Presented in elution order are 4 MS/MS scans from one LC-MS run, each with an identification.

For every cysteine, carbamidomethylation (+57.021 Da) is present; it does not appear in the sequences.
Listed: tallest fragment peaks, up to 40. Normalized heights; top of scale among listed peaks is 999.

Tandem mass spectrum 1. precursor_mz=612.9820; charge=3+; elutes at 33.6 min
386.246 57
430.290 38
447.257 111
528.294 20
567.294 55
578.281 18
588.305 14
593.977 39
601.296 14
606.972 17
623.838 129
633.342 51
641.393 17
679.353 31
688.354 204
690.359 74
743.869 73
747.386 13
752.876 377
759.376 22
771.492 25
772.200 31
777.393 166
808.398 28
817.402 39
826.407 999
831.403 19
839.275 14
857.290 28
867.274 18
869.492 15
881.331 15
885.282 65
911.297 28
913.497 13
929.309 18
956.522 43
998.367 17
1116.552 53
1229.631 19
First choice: GKFEELCSDLLDRVR
Posterior probability: 0.99
Modified residues: only the fixed ones
Molecular formula: C78H129N23O26S
Precursor mass error: +2.3 ppm
Share of listed intensity explained: 74%
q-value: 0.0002
Measured neutral mass: 1835.924 Da
Matched peaks: 386.25 is y6++, 430.29 is y3, 528.29 is y4-NH3, 567.29 is y9++, 593.98 is y14+++, 606.97 is precursor-H2O+++, 623.84 is y10++, 679.35 is y11-H2O++, 688.35 is y11++, 743.87 is y12-H2O++, 752.88 is y12++, 771.49 is y6, 817.40 is y13-H2O++, 826.41 is y13++, 869.49 is y7-NH3, 956.52 is y8-NH3, 1116.55 is y9-NH3, 1229.63 is y10-NH3

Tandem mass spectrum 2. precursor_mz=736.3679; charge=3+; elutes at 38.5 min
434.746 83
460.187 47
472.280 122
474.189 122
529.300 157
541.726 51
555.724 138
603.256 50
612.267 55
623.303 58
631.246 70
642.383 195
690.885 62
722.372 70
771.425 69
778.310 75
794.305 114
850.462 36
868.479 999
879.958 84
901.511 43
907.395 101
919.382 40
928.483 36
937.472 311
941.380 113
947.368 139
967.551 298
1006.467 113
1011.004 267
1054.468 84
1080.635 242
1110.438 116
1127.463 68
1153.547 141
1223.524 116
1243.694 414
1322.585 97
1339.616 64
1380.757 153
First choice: WFDTNYHYIVPELGPEVK
Posterior probability: 0.99
Modified residues: none
Molecular formula: C106H147N23O29
Precursor mass error: +3.8 ppm
Share of listed intensity explained: 80%
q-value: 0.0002
Measured neutral mass: 2206.082 Da
Matched peaks: 434.75 is y8++, 472.28 is y4, 474.19 is b7-NH3++, 529.30 is y5, 555.72 is b8-NH3++, 612.27 is b9-NH3++, 623.30 is int PELGPE, 642.38 is y6, 690.89 is y12++, 771.43 is y7, 850.46 is y8-H2O, 868.48 is y8, 879.96 is y15++, 937.47 is y16++, 947.37 is b7-NH3, 967.55 is y9, 1011.00 is y17++, 1080.64 is y10, 1110.44 is b8-NH3, 1127.46 is b8, 1223.52 is b9-NH3, 1243.69 is y11, 1322.59 is b10-NH3, 1339.62 is b10, 1380.76 is y12

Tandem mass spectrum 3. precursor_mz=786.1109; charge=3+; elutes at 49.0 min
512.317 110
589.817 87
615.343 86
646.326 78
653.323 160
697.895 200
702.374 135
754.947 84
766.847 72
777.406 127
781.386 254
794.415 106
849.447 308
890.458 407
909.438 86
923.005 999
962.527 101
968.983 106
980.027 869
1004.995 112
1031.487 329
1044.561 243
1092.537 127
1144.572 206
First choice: VGLKNPNRPIASFIFSGPTGVGK
Posterior probability: 0.90
Modified residues: none
Molecular formula: C108H174N30O29
Precursor mass error: +1.9 ppm
Share of listed intensity explained: 54%
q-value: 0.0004
Measured neutral mass: 2355.311 Da
Matched peaks: 512.32 is b5, 589.82 is y12-H2O++, 615.34 is y7, 697.90 is b13++, 702.37 is y8, 849.45 is y9, 923.01 is y18++, 962.53 is y10, 980.03 is y19++

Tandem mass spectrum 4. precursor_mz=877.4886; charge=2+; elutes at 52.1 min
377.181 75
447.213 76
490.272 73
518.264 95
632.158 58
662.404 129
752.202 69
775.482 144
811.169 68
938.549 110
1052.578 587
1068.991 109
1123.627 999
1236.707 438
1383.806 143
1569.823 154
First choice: LAADFLANYIFLAVGR
Posterior probability: 0.90
Modified residues: none
Molecular formula: C84H128N20O21
Precursor mass error: +3.6 ppm
Share of listed intensity explained: 80%
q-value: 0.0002
Measured neutral mass: 1752.963 Da
Matched peaks: 518.26 is b5, 662.40 is y6, 775.48 is y7, 938.55 is y8, 1052.58 is y9, 1123.63 is y10, 1236.71 is y11, 1569.82 is y14

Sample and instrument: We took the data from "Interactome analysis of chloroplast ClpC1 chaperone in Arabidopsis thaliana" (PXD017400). The biological source of the sample is Arabidopsis thaliana. Conditions of this sample: material: rosette leaf, StrepTactin affinity eluate. The enzyme used for digestion was trypsin. The experiment used Q Exactive as its mass spectrometer.